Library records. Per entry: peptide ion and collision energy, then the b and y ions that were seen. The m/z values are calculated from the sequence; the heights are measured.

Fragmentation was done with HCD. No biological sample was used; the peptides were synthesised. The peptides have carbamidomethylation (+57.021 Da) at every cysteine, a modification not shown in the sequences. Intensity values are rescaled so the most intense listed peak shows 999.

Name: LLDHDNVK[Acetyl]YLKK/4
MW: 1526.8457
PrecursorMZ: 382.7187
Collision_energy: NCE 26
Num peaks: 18
147.11 519 y1
227.18 60 b2
240.13 40 b4++
275.21 450 y2
276.18 40 y4++
361.23 160 y5++
388.29 270 y3
396.22 350 y9+++
410.77 50 y6++
434.57 719 y10+++
467.79 30 y7++
472.26 999 y11+++
525.30 170 y8++
551.36 909 y4
593.83 480 y9++
651.35 470 y10++
721.46 460 y5
1049.60 50 y8

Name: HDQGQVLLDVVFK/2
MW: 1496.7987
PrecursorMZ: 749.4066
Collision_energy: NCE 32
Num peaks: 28
147.11 404 y1
253.09 880 b2
294.18 999 y2
333.15 95 b6++
381.15 119 b3
389.70 285 b7++
393.25 309 y3
438.17 71 b4
446.24 166 b8++
492.32 309 y4
503.75 143 b9++
553.29 95 b10++
566.23 285 b5
607.34 190 y5
665.30 547 b6
720.43 143 y6
778.38 404 b7
833.51 190 y7
891.47 190 b8
932.58 119 y8
1006.50 880 b9
1060.64 24 y9
1105.56 500 b10
1117.66 214 y10
1204.63 357 b11
1245.72 214 y11
1351.70 71 b12
1360.75 238 y12

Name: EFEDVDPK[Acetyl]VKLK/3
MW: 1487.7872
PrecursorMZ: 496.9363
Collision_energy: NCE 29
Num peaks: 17
147.11 80 y1
260.20 60 y2
277.12 50 b2
329.24 10 y5++
377.76 999 y6++
388.29 70 y3
435.28 370 y7++
484.81 140 y8++
487.36 80 y4
521.19 10 b4
542.32 300 y9++
606.85 200 y10++
657.47 40 y5
680.38 20 y11++
754.52 350 y6
869.55 120 y7
968.61 20 y8

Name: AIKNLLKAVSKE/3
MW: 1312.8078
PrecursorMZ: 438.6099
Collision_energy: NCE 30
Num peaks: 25
148.06 619 y1
185.13 230 b2
276.16 230 y2
313.22 230 b3
331.20 190 y6++
363.19 490 y3
387.74 50 y7++
391.27 30 b7++
426.79 100 b8++
427.27 240 b4
462.26 300 y4
476.32 40 b9++
501.30 230 y9++
519.84 50 b10++
533.29 729 y5
540.35 500 b5
565.35 999 y10++
583.88 80 b11++
621.89 100 y11++
653.43 270 b6
661.39 470 y6
774.47 120 y7
887.56 80 y8
951.63 40 b9
1001.60 160 y9

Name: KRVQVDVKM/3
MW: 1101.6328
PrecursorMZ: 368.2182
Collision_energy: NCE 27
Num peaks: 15
150.06 999 y1
192.64 89 b3++
278.15 400 y2
363.72 422 b6++
377.22 333 y3
384.27 89 b3
413.25 111 b7++
477.30 133 b8++
487.78 111 y8++
492.25 333 y4
512.33 155 b4
591.32 133 y5
611.40 89 b5
726.43 822 b6
825.49 378 b7

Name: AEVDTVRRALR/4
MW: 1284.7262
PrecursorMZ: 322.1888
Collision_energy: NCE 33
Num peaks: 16
175.12 653 y1
201.09 133 b2
257.51 67 y6+++
258.17 93 y4++
288.20 107 y2
291.19 999 y7+++
329.53 186 y8+++
336.22 27 y5++
359.24 200 y3
362.56 599 y9+++
385.76 27 y6++
405.57 186 y10+++
436.28 160 y7++
493.80 253 y8++
515.34 40 y4
543.33 40 y9++